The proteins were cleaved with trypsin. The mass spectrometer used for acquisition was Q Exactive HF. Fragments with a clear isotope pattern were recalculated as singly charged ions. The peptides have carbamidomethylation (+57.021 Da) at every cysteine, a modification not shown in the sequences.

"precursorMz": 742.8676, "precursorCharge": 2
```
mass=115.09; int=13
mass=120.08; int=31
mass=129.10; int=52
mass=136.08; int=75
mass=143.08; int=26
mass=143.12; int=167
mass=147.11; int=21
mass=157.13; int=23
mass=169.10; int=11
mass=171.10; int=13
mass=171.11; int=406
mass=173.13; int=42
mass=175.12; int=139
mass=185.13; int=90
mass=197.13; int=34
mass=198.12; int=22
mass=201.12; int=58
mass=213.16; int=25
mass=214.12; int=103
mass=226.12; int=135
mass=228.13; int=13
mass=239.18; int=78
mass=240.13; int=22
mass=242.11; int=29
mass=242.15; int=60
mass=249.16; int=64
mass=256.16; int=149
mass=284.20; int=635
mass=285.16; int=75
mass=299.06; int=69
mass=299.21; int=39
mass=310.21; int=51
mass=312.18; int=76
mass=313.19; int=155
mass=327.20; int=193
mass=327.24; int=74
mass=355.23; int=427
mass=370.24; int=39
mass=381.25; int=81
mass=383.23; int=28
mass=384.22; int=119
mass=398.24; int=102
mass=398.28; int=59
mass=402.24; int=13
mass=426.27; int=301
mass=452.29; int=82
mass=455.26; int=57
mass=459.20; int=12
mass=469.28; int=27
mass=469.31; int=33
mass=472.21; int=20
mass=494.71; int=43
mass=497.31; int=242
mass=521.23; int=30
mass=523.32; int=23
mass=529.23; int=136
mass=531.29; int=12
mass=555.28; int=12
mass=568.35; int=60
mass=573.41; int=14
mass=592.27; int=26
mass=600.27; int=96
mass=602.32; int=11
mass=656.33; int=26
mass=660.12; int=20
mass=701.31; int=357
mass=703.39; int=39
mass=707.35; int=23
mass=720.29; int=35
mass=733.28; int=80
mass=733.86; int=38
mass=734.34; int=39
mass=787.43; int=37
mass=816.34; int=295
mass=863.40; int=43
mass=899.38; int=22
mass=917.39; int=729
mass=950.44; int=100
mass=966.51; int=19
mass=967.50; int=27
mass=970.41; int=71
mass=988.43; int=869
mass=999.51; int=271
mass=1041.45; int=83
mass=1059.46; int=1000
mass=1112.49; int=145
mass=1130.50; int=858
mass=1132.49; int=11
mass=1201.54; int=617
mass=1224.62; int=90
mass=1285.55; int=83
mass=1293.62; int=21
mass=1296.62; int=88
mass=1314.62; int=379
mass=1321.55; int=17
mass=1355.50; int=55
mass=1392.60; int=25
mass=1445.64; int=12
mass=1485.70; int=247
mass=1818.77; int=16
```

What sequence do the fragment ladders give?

Precursor (2+) at m/z 742.8676: neutral mass 1483.721 Da.

Start at 19.018 (water plus a proton) and follow the y series from the C-terminus:
y1 175.12: +156.10 = R
y2 312.18: +137.06 = H
y3 472.21: +160.03 = C(+57.02)
y4 529.23: +57.02 = G
y5 600.27: +71.04 = A
y6 701.31: +101.04 = T
y7 816.34: +115.03 = D
y8 917.39: +101.05 = T
y9 988.43: +71.04 = A
y10 1059.46: +71.03 = A
y11 1130.50: +71.04 = A
y12 1201.54: +71.04 = A
y13 1314.62: +113.08 = L/I
Subtracting the last y ion from MH+: 170.11 = a gap (could be A + V, or G + L/I, in either order)

b series, N-terminal end first, starting from the mass of a proton (1.007):
b2 171.11: +170.10 = a gap (could be A + V, or G + L/I, in either order)
b3 284.20: +113.09 = L/I
b4 355.23: +71.03 = A
b5 426.27: +71.04 = A
b6 497.31: +71.04 = A
b7 568.35: +71.04 = A

That gives <170.10>LAAAATDTAGCHR; these steps do not settle the rest. Mass does not tell L from I, so L stands for either.

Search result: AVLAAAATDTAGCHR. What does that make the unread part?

AV accounts for the 170.10 gap (calc. 170.106).
Peptide mass: 1483.720 Da (calculated).

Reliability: very strong
Annotated peaks: y10 1059.46 | y9 988.43 | y11 1130.50 | y8 917.39 | b3 284.20 | y12 1201.54 | b4 355.23 | b2 171.11 | y13 1314.62 | y6 701.31 | b5 426.27 | y7 816.34 | b6 497.31 | int LAAA 327.20 | a2 143.12 | int LAA 256.16 | y11-H2O 1112.49 | y1 175.12 | y4 529.23 | int AAA 214.12 | y5 600.27 | int LA 185.13 | y13-H2O 1296.62 | y10-H2O 1041.45 | y2 312.18 | int AAAA 285.16 | a4 327.24 | y9-H2O 970.41 | b7 568.35 | y9^2+ 494.71 | p-H2O^2+ 733.86 | a6 469.31 | y10-H2O^2+ 521.23 | y12-H2O^2+ 592.27 | int AA 143.08 | int VL 213.16 | y14^2+ 707.35 | int LA-CO 157.13 | y8-H2O 899.38 | y3 472.21 | int AA-CO 115.09 | y8^2+ 459.20